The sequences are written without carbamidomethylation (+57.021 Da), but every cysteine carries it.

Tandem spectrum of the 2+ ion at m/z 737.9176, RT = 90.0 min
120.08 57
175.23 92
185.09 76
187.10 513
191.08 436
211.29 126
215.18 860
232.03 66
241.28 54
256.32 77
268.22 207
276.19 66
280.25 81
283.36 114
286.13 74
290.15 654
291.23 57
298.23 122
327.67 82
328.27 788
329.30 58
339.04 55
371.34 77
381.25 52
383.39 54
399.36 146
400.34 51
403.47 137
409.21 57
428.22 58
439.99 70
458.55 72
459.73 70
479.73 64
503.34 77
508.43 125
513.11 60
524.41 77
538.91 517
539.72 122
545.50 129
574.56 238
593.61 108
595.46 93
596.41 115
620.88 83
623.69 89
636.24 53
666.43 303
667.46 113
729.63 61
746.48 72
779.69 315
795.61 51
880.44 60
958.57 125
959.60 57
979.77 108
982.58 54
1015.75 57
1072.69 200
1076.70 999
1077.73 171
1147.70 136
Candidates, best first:
- TLIAPSILAADFSR - tentative
- TLLAPSILAADFSR - tentative
Leucine and isoleucine cannot be told apart here.
Neutral mass: 1473.821 Da
Annotated peaks under the best match:
1076.70  y10
215.18  b2
328.27  b3
538.91  y10(2+)
187.10  a2
779.69  y7
666.43  y6
574.56  y11(2+)
1077.73  y10+i
399.36  b4
1147.70  y11
667.46  y6+i
979.77  y9
595.46  y5
175.23  y1
371.34  a4
524.41  y4
409.21  y3
120.08  imm. F
400.34  b4+i

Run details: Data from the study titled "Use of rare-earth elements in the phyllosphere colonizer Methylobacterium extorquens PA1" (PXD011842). The sample is from Methylorubrum extorquens PA1. Recorded for this sample: strain: PA1; material: bacterial cells. Protease: trypsin. Spectra were acquired by HCD fragmentation; the instrument was Orbitrap Fusion. Expect fragment mass errors of up to 0.5 m/z.